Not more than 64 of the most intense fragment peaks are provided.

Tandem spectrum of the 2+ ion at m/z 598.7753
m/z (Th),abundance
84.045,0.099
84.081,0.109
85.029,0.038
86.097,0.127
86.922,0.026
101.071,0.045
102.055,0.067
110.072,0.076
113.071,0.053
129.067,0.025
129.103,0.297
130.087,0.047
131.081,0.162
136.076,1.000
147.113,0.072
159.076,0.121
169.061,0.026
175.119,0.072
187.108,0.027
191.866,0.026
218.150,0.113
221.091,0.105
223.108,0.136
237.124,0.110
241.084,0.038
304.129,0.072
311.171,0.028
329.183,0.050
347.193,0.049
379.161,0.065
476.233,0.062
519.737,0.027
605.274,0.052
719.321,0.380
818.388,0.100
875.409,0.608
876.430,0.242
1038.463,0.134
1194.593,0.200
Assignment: ASYGVNEEEAK
Reliability: very strong
Modifications: none; Chemical formula: C50H77N13O21; Calculated monoisotopic mass: 1195.5357 Da; Precursor error: +0.3 ppm; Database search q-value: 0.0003; Measured neutral mass: 1195.536 Da; Residues whose order the peaks leave open: A1-S2
Peak labels:
imm(E-H2O)	84.05
imm(K-NH3)	84.08
imm(E)	102.06
y1-H2O	129.10
y1-NH3	130.09
a2	131.08
imm(Y)	136.08
y1	147.11
b2	159.08
y2	218.15
YG internal	221.09
b3-H2O	304.13
y3-H2O	329.18
y3	347.19
b4	379.16
y4	476.23
y9++	519.74
y5	605.27
y6	719.32
y7	818.39
y8	875.41
y9	1038.46

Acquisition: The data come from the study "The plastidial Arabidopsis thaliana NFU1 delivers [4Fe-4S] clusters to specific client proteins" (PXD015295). The sample was obtained from Arabidopsis thaliana. Digestion protease: trypsin. MS used: Q Exactive. The software merged each recognised isotope cluster into one peak at charge 1.